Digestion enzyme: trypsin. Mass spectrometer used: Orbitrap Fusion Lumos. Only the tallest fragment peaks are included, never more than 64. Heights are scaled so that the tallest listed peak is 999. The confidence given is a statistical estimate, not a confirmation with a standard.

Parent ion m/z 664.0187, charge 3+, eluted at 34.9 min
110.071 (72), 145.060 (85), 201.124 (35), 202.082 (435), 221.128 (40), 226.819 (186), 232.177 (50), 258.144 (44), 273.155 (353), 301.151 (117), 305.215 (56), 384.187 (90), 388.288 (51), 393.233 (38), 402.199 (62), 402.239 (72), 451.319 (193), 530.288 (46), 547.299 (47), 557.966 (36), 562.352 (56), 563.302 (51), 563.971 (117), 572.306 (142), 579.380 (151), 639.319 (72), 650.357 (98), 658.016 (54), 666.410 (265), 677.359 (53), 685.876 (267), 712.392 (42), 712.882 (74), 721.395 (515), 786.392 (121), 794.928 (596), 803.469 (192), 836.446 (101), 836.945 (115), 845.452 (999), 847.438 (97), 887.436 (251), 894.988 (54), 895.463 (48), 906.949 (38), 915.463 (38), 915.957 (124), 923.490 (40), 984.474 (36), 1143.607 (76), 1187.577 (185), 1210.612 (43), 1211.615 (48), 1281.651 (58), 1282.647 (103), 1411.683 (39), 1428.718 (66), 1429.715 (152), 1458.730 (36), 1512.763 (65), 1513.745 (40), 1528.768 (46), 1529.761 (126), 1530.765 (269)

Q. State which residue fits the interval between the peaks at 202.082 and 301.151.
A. Gap 99.069: valine (V), residue mass 99.068.

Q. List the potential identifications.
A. SGGVTFAARPQDHSQK(+304.21)
Reliability: 99%

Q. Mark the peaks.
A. y1 at 451.319; y2 at 579.380; y3 at 666.410; y4 at 803.469; y4²⁺ at 402.239; y7 at 1143.607; y7²⁺ at 572.306; y8²⁺ at 650.357; y9²⁺ at 685.876; y10²⁺ at 721.395; y11²⁺ at 794.928; y12²⁺ at 845.452; y13²⁺ at 894.988; y14²⁺ at 923.490; b2 at 145.060; b3 at 202.082; b4 at 301.151; b5 at 402.199; b9 at 847.438; b12 at 1187.577; b14 at 1411.683; y2-NH3 at 562.352; y4-H2O²⁺ at 393.233; y7-H2O²⁺ at 563.302; y9-NH3²⁺ at 677.359; y10-H2O²⁺ at 712.392; y10-NH3²⁺ at 712.882; y12-H2O²⁺ at 836.446; y12-NH3²⁺ at 836.945; b5-H2O at 384.187; a4 at 273.155; prec-H2O³⁺ at 658.016; internal VT at 201.124; internal GVT at 258.144; H immonium at 110.071; cleaved tag at 305.215

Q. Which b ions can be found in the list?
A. b2, b3, b4, b5, b9, b12 and b14.

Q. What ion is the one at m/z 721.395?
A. The signal at m/z 721.395 is annotated y10²⁺: the last 10 residues (AARPQDHSQK), charge 2+.

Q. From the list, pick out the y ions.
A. y1, y2, y3, y4, y7, y8, y9, y10, y11, y12, y13 and y14.